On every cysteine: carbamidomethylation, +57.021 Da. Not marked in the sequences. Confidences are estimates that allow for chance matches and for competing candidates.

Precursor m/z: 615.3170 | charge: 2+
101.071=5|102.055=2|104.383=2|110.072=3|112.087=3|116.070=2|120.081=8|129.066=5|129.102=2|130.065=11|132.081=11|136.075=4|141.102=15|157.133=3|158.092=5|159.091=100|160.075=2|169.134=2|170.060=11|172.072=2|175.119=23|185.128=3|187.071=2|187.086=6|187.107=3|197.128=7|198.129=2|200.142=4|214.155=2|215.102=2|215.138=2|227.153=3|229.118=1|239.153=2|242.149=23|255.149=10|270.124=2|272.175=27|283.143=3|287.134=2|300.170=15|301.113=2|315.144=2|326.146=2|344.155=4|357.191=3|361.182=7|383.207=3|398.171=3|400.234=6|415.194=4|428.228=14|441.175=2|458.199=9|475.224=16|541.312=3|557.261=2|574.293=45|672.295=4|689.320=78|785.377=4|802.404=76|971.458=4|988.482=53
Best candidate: GAIWLDVNGER (confidence 99%)
Modifications: none; Molecular formula: C54H84N16O17; Precursor mass error: -0.5 ppm; Explained intensity: 81%; Bonds covered: 8 of 10; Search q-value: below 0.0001; Taxon: Bordetella bronchiseptica; Precursor neutral mass: 1228.619 Da; Residues whose order the peaks leave open: G1-A2, G9-E10
Explained peaks: 101.071 a2+; 102.055 E immonium; 112.087 R-NH3 immonium; 129.066 b2+; 157.133 AI-CO internal; 158.092 y1-NH3+; 159.091 W immonium; 172.072 NG internal; 175.119 y1+; 185.128 AI internal; 187.071 GE internal; 187.107 DV-CO internal; 214.155 a3+; 215.102 DV internal; 229.118 LD internal; 242.149 b3+; 272.175 IW-CO internal; 287.134 y2-NH3+; 300.170 IW internal; 301.113 NGE internal; 344.155 y3-NH3+; 361.182 y3+; 400.234 a4+; 415.194 WLD internal; 428.228 b4+; 458.199 y4-NH3+; 475.224 y4+; 541.312 b5+; 574.293 y5+; 672.295 y6-NH3+; 689.320 y6+; 785.377 y7-NH3+; 802.404 y7+; 971.458 y8-NH3+; 988.482 y8+

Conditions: The sample material stems from Bordetella bronchiseptica. Conditions of this sample: material: cells; medium: Stainer-Scholte medium. Proteins were subjected to digestion with trypsin. Instrument | Q Exactive.